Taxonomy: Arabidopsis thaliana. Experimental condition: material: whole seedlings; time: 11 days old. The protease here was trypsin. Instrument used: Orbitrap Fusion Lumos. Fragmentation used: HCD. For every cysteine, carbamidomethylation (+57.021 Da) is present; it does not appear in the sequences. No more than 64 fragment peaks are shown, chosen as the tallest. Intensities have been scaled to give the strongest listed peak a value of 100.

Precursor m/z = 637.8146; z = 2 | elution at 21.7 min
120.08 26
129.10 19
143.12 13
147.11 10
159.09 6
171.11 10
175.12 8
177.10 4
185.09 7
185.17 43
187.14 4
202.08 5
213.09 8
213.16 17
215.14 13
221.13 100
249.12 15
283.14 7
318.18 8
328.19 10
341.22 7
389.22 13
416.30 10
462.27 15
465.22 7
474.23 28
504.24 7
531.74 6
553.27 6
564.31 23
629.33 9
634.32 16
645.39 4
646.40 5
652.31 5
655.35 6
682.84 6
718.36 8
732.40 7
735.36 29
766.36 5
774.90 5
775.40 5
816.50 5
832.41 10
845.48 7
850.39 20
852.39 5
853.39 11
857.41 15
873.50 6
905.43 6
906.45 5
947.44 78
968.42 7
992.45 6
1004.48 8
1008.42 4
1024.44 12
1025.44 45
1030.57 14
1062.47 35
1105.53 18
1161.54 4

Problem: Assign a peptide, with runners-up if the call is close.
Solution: IVDPDTGDSLSR
Probability: 99%

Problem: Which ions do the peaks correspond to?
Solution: 947.44 is y9, 185.17 is a2, 1062.47 is y10, 735.36 is y7, 474.23 is y9^2, 850.39 is y8, 213.16 is b2, 634.32 is y6, 462.27 is y4, 328.19 is b3, 175.12 is y1, 465.22 is y9-H2O^2, 531.74 is y10^2, 1161.54 is y11
Another precursor seems to contribute: AVTFSDLHTER (2+), giving 171.11 is b2, 655.35 is y5, 857.41 is y7, 1004.48 is y8, 1105.53 is y9